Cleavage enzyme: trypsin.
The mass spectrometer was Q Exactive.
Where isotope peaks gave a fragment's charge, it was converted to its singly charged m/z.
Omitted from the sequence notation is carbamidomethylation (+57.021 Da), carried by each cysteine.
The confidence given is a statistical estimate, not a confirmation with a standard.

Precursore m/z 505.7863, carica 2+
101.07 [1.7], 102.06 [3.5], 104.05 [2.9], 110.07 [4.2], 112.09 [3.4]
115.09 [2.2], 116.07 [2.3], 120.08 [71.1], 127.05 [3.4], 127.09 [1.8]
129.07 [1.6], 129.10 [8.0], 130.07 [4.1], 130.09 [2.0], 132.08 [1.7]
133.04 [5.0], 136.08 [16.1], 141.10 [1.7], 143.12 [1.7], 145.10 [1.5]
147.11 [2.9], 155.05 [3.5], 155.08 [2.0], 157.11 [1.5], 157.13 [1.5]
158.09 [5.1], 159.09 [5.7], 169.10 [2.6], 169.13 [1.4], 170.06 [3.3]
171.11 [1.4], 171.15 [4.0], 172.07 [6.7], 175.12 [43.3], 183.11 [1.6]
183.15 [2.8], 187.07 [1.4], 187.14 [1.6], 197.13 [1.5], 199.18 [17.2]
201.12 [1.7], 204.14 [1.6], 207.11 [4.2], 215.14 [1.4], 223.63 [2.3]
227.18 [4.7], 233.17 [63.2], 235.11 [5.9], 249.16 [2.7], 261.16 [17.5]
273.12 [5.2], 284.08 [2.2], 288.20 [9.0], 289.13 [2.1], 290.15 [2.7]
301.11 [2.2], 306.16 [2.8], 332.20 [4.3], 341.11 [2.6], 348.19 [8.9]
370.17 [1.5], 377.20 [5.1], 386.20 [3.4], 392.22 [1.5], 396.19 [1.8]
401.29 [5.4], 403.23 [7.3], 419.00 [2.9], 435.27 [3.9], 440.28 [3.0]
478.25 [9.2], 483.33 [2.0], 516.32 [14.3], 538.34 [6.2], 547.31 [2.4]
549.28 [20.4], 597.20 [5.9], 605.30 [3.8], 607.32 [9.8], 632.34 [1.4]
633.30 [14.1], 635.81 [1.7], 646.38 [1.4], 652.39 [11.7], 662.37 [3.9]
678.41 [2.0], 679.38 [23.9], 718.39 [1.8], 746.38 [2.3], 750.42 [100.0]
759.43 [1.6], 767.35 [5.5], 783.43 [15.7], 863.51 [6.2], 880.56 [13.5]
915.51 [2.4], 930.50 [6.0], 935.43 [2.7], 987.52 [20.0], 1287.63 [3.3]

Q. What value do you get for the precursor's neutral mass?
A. Using (m/z − 1.00728) × 2, the mass is 1009.558 Da.

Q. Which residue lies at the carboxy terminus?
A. Arginine (R).

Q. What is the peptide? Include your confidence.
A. FIAYLIDR
Chance of being right: 99%
Other possibilities: n/a

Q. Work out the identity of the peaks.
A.
175.12: y1
290.15: y2
403.23: y3
516.32: y4
679.38: y5
750.42: y6
863.51: y7
261.16: b2
332.20: b3
157.11: y1-H2O
158.09: y1-NH3
273.12: y2-NH3
386.20: y3-NH3
233.17: a2
199.18: internal-LI-CO
207.11: internal-AY-CO
227.18: internal-LI
235.11: internal-AY
348.19: internal-IAY
112.09: imm R-NH3
120.08: imm F
136.08: imm Y

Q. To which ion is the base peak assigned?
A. The ion y6 accounts for m/z 750.42: the last 6 residues (AYLIDR), charge 1+.

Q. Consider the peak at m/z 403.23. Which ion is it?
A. Identity of m/z 403.23: y3 - the last 3 residues (IDR), charge 1+.

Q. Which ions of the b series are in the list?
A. b2 and b3.

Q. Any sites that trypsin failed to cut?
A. No missed cleavages.